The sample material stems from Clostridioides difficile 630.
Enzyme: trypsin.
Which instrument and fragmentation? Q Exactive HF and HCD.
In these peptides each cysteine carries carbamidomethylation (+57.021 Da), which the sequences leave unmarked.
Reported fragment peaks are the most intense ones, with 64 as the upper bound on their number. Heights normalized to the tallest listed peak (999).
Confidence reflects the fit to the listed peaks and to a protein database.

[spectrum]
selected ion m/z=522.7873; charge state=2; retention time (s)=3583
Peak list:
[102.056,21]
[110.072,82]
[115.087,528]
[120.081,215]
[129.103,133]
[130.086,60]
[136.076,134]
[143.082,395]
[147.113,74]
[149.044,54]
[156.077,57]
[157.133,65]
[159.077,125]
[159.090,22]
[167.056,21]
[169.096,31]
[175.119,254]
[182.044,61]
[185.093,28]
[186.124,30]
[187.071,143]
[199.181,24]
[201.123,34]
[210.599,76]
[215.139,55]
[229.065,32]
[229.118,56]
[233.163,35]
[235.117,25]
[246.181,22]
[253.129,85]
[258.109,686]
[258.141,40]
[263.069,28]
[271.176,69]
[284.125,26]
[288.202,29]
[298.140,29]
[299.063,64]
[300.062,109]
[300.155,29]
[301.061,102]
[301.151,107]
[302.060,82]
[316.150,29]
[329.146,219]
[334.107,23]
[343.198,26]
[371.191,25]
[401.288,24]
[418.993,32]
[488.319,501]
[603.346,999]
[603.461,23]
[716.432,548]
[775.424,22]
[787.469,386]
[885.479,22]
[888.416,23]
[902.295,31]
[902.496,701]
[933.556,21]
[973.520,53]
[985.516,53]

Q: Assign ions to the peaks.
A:
* 115.087 = a(2)
* 143.082 = b(2)
* 159.077 = int AD-CO
* 175.119 = y(1)
* 187.071 = int AD
* 201.123 = int SI
* 229.118 = int ID
* 258.109 = b(3)
* 271.176 = y(2)-NH3
* 288.202 = y(2)
* 298.140 = int IDS-H2O
* 300.155 = int DAI
* 301.151 = a(4)
* 316.150 = int IDS
* 329.146 = b(4)
* 371.191 = int ADAI
* 401.288 = y(3)
* 488.319 = y(4)
* 603.346 = y(5)
* 716.432 = y(6)
* 787.469 = y(7)
* 902.496 = y(8)

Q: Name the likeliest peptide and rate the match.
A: AADAIDSIIR (confidence 0.99)

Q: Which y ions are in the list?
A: y1, y2, y3, y4, y5, y6, y7 and y8.

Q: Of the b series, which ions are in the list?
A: b2, b3 and b4.